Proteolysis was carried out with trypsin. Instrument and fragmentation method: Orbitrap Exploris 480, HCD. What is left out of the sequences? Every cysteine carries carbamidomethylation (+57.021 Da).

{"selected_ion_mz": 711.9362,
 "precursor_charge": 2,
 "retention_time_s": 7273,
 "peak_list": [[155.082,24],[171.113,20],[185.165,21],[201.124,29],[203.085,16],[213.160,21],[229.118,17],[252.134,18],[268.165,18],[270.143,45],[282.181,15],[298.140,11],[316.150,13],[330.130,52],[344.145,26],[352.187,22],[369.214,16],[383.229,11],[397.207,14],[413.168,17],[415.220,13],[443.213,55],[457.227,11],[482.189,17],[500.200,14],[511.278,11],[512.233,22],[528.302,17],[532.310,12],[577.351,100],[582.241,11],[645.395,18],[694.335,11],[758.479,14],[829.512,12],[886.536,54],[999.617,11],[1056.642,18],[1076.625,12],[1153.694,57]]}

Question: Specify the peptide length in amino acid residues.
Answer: Number of residues: 16.

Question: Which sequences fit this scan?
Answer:
  IGVPGIGAIIAVASGK: firm

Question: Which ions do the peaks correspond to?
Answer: 171.113 is b2 | 268.165 is int PGI | 532.310 is y6 | 577.351 is y13 2+ | 645.395 is y7 | 758.479 is y8 | 829.512 is y9 | 886.536 is y10 | 999.617 is y11 | 1056.642 is y12 | 1153.694 is y13

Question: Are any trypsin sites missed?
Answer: It has none.

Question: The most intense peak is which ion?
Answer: m/z 577.351: y13 2+, the last 13 residues (PGIGAIIAVASGK), charge 2+.

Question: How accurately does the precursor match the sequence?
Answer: A theoretical m/z of 711.9376 puts the error at -1.9 ppm.